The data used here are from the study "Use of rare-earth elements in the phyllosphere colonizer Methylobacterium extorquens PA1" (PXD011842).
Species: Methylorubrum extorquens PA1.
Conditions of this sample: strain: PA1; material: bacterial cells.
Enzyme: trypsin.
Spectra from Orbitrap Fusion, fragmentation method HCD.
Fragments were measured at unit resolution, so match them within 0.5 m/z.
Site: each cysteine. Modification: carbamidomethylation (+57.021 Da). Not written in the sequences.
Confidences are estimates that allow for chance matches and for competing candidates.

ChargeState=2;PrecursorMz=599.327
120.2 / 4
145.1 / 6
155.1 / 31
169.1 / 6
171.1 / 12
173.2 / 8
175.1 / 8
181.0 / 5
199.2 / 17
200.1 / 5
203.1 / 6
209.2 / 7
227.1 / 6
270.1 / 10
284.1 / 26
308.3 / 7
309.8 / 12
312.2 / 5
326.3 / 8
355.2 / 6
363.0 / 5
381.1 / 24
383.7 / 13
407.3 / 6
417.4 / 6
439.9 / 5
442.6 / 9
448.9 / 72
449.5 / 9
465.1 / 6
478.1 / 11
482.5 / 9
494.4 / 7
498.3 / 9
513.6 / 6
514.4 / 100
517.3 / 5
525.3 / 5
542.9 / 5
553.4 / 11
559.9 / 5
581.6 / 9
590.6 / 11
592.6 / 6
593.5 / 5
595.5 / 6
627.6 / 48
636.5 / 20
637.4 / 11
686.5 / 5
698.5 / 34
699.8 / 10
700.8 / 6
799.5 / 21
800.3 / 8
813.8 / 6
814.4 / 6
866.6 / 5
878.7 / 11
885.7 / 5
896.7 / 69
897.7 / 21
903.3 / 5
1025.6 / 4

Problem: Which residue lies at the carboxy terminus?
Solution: Arginine, symbol R.

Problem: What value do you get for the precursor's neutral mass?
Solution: Take the m/z, subtract 1.00728, multiply what remains by 2, and you get 1196.639 Da.

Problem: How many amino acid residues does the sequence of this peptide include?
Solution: The peptide is 11 residues long.

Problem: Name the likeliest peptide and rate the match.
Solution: ATEPTALPLER
Confidence: 99%

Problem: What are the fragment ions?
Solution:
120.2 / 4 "none"
145.1 / 6 "a2"
155.1 / 31 "b2-H2O"
169.1 / 6 "none"
171.1 / 12 "none"
173.2 / 8 "b2"
175.1 / 8 "y1"
181.0 / 5 "none"
199.2 / 17 "none"
200.1 / 5 "none"
203.1 / 6 "none"
209.2 / 7 "none"
227.1 / 6 "none"
270.1 / 10 "none"
284.1 / 26 "b3-H2O"
308.3 / 7 "none"
309.8 / 12 "none"
312.2 / 5 "none"
326.3 / 8 "none"
355.2 / 6 "none"
363.0 / 5 "none"
381.1 / 24 "b4-H2O"
383.7 / 13 "none"
407.3 / 6 "none"
417.4 / 6 "y3"
439.9 / 5 "none"
442.6 / 9 "none"
448.9 / 72 "y8^2+"
449.5 / 9 "none"
465.1 / 6 "none"
478.1 / 11 "none"
482.5 / 9 "none"
494.4 / 7 "none"
498.3 / 9 "none"
513.6 / 6 "none"
514.4 / 100 "y4"
517.3 / 5 "none"
525.3 / 5 "none"
542.9 / 5 "none"
553.4 / 11 "b6-H2O"
559.9 / 5 "none"
581.6 / 9 "none"
590.6 / 11 "parent-H2O^2+"
592.6 / 6 "none"
593.5 / 5 "none"
595.5 / 6 "none"
627.6 / 48 "y5"
636.5 / 20 "none"
637.4 / 11 "none"
686.5 / 5 "none"
698.5 / 34 "y6"
699.8 / 10 "none"
700.8 / 6 "none"
799.5 / 21 "y7"
800.3 / 8 "y7 iso1"
813.8 / 6 "none"
814.4 / 6 "none"
866.6 / 5 "a9"
878.7 / 11 "none"
885.7 / 5 "none"
896.7 / 69 "y8"
897.7 / 21 "y8 iso1"
903.3 / 5 "none"
1025.6 / 4 "y9"

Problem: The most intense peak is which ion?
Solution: m/z 514.4, ion y4, the last 4 residues (PLER), charge 1+.

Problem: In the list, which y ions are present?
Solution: y1, y3, y4, y5, y6, y7, y8 and y9.

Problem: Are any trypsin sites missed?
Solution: No missed sites.

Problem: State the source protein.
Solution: Putative fatty acid synthase multidomain protein (RkpA-like wcbR-like) (TK0001_4078, A0A2N9ATX9), residues 1199 to 1209; it is shared, with other genes numbering 1.